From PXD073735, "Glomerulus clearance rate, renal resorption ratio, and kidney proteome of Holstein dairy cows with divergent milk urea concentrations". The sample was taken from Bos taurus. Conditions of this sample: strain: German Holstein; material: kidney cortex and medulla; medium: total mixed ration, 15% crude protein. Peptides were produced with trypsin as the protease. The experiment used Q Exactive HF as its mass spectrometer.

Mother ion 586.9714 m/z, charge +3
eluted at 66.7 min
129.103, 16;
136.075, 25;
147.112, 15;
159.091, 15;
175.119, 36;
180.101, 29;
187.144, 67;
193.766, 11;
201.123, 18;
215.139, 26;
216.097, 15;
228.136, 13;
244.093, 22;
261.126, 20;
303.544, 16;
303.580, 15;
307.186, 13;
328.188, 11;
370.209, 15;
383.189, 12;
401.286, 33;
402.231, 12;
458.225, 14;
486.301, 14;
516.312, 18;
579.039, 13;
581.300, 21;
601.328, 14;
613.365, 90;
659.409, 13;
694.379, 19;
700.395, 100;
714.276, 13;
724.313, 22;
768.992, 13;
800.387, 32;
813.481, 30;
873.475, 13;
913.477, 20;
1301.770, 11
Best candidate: TLNEWSSQISPDLIR
Probability: 99%
Could also be: none
Formula: C77H123N21O26 | Cleavages seen: 8 of 14 | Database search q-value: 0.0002 | Source protein: Glutamate--cysteine ligase regulatory subunit (GCLM, Q2T9Y6) | Organism: Bos taurus | Precursor neutral mass: 1757.892 Da | Order not fixed by the main ion series: T1-L2, N3-E4, W5-Q8
Assignments:
y_1 175.119
y_3 401.286
y_4 516.312
y_5 613.365
y_5++ 307.186
y_6 700.395
y_7 813.481
b_2 215.139
b_4 458.225
a_2 187.144
precursor-NH3+++ 581.300
IS internal 201.123
SQ internal 216.097
LN internal 228.136
NE internal 244.093
imm W 159.091